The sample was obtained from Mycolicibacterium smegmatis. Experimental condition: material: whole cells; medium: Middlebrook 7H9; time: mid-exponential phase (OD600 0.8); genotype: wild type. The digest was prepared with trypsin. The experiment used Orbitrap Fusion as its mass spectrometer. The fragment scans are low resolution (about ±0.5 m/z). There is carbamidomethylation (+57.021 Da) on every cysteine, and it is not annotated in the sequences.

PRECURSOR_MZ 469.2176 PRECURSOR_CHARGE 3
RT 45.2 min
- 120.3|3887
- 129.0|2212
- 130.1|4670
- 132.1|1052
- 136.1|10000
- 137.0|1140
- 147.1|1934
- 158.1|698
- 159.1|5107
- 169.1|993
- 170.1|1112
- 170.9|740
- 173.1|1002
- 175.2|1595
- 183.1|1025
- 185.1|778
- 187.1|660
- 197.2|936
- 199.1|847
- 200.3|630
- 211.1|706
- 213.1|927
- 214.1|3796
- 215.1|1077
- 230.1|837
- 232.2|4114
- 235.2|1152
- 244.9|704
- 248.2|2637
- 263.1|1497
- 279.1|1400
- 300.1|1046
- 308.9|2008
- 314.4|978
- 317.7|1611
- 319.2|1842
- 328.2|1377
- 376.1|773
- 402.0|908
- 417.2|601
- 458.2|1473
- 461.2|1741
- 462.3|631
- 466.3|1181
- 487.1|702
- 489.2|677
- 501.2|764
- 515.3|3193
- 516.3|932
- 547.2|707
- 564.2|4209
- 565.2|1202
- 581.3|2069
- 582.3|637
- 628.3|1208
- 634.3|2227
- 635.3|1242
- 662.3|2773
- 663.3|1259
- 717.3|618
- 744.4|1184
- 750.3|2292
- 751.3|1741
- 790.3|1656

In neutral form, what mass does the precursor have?
1404.631 Da [(m/z − 1.00728) × 3].

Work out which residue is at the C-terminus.
Lysine, K.

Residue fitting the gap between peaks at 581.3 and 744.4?
A gap of 163.1 fits tyrosine (Y), residue mass 163.1.

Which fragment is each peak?
147.1 y1 +K
248.2 y2 +T
319.2 y3 +A
466.3 y4 +F
581.3 y5 +D
744.4 y6 +Y
214.1 b2 +GR
458.2 b4 +ED
515.3 b5 +G
662.3 b6 +F
130.1 y1-NH3
230.1 b4++ or y2-H2O
136.1 immonium Y
516.3 b5 isotope
582.3 y5 isotope
663.3 b6 isotope

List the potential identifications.
GREDGFYDFATK
Posterior probability: 99%
Close rivals: nothing close

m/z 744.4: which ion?
What appears at m/z 744.4 is y6, namely the last 6 residues (YDFATK), charge 1+.

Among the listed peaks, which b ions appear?
b2, b4, b5 and b6.

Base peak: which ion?
Assignment for m/z 136.1: immonium Y, i.e. the immonium ion of tyrosine.